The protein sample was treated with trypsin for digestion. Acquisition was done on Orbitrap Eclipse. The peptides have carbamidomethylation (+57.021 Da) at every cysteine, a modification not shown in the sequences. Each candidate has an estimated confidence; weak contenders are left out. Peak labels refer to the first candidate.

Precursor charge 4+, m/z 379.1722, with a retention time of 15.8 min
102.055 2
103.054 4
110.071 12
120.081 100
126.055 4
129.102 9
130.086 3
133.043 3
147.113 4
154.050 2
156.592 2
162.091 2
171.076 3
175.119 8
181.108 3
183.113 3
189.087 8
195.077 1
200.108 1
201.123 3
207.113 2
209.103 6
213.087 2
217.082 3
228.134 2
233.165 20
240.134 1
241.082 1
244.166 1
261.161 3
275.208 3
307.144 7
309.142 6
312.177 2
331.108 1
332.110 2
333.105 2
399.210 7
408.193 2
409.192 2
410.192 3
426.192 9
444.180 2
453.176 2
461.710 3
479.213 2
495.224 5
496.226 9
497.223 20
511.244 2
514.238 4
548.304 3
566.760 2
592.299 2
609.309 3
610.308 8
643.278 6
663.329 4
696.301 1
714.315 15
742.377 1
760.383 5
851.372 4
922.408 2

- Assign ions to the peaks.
  175.119 [y1 +R], 312.177 [y2 +H], 156.592 [y2++], 399.210 [y3 +S], 200.108 [y3++], 514.238 [y4 +D], 643.278 [y5 +E], 714.315 [y6 +A], 851.372 [y7 +H], 426.192 [y7++], 922.408 [y8 +A], 461.710 [y8++], 511.244 [y9++ +V], 496.226 [y4-H2O], 696.301 [y6-H2O], 566.760 [y10-H2O++], 207.113 [a2], 181.108 [int(AH-CO)], 189.087 [int(SE-CO)], 209.103 [int(AH)], 217.082 [int(SE)], 332.110 [int(EDS)], 102.055 [immonium E], 110.071 [immonium H], 120.081 [immonium F]

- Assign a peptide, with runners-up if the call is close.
  #1 FSEEVAHAEDSHR	0.99

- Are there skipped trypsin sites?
  None present.

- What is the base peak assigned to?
  The peak at m/z 120.081 comes from immonium F, that is, the immonium ion of phenylalanine.

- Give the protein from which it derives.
  Uncharacterized protein (TGME49_217680, S8EUV4), residues 1011 to 1023.

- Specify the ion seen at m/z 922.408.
  The annotation at m/z 922.408 is y8, which stands for the last 8 residues (AHAEDSHR), charge 1+.